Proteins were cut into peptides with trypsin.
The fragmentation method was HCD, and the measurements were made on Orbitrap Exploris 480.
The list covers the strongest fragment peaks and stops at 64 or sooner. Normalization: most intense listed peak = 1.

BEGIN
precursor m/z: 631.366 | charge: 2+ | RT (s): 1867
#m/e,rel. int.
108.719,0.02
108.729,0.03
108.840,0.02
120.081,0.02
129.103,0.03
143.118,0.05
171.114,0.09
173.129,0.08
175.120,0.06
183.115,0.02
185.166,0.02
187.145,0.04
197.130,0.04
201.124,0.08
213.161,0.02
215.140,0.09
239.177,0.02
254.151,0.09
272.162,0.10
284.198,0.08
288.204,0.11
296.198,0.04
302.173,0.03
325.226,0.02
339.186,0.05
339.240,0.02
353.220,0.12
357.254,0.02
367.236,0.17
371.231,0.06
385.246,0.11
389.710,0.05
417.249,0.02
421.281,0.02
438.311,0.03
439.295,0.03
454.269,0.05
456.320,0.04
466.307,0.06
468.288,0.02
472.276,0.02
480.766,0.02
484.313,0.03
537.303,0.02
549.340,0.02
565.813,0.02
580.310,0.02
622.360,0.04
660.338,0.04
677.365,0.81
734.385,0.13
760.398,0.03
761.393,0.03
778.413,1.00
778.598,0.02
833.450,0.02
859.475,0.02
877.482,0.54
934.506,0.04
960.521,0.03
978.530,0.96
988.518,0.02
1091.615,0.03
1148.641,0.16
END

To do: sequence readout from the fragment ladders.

Precursor at m/z 631.366 and 2+, hence neutral mass 1260.717 Da.

y series | from C-terminus | start H2O + H+ (19.018):
y1 175.120: +156.102 = R
y2 288.204: +113.084 = L/I
y3 417.249: +129.045 = E
y4 580.310: +163.061 = Y
y5 677.365: +97.055 = P
y6 778.413: +101.048 = T
y7 877.482: +99.069 = V
y8 978.530: +101.048 = T
y9 1091.615: +113.085 = L/I
y10 1148.641: +57.026 = G
The last y ion falls 113.08 short of MH+, which corresponds to L/I

b ladder as read from the N-terminus, with a proton (1.007) as the base:
b2 171.114: +170.107 = a gap (could be A + V, or G + L/I, in either order)
b3 284.198: +113.084 = L/I
b4 385.246: +101.048 = T
b5 484.313: +99.067 = V

The peptide in the match is LGITVTPYELR, at 1260.708 Da by calculation. These steps cannot tell L from I.

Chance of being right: 99%
What each peak is: a2 (143.118); b2 (171.114); internal TV-CO (173.129); y1 (175.120); internal TV-H2O (183.115); internal IT-CO (187.145); internal IT-H2O (197.130); internal TV (201.124); internal IT (215.140); internal GIT-H2O (254.151); internal GIT (272.162); b3 (284.198); y2 (288.204); internal TVT (302.173); y5(2+) (339.186); a4 (357.254); b4-H2O (367.236); internal GITV (371.231); b4 (385.246); y6(2+) (389.710); y3 (417.249); a5 (456.320); b5-H2O (466.307); y8-H2O(2+) (480.766); b5 (484.313); y9-H2O(2+) (537.303); y10-H2O(2+) (565.813); y4 (580.310); prec-H2O(2+) (622.360); y5-NH3 (660.338); y5 (677.365); y6-H2O (760.398); y6-NH3 (761.393); y6 (778.413); y7-H2O (859.475); y7 (877.482); y8-H2O (960.521); y8 (978.530); y9 (1091.615); y10 (1148.641)